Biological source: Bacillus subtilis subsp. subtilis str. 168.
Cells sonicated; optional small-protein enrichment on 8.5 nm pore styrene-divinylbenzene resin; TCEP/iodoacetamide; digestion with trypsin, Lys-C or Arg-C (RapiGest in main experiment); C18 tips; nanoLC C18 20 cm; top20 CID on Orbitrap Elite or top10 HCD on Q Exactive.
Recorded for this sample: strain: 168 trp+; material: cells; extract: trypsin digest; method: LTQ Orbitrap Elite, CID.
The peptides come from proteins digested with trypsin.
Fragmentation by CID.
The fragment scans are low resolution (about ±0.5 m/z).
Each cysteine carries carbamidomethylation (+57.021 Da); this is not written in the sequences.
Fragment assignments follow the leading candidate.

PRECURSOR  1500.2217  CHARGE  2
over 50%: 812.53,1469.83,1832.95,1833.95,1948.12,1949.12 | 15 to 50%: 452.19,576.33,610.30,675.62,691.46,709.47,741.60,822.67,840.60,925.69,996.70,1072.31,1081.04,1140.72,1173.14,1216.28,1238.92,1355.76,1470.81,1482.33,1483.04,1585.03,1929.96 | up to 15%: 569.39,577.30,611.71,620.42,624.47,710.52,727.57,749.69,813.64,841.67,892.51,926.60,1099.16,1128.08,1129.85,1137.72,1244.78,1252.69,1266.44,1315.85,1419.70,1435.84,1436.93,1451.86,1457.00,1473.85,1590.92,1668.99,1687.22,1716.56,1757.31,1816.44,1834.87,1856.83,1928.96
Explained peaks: 576.33: y5, 675.62: y6, 812.53: y7, 925.69: y8, 996.70: y9, 1140.72: y11, 1355.76: y13, 1469.83: y14, 1832.95: y17, 1948.12: y18, 1216.28: y23^2, 1435.84: y27^2, 569.39: b5, 727.57: b7, 840.60: b8, 1451.86: y14-H2O, 1929.96: y18-H2O, 709.47: b7-H2O, 822.67: b8-H2O, 577.30: y5 M+1, 813.64: y7 M+1, 841.67: b8 M+1, 926.60: y8 M+1, 1470.81: y14 M+1, 1833.95: y17 M+1, 1949.12: y18 M+1
ID: EIQVVSAIPDDFTDNSQGSAIHVTQDGR
Probability correct: 0.99
Modifications: none
Molecular formula: C126H199N37O48
Precursor error: +0.7 ppm
Matched intensity: 59%
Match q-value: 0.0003
Protein: 6-phosphogluconolactonase (pgl, O34499)
Residues: 230-257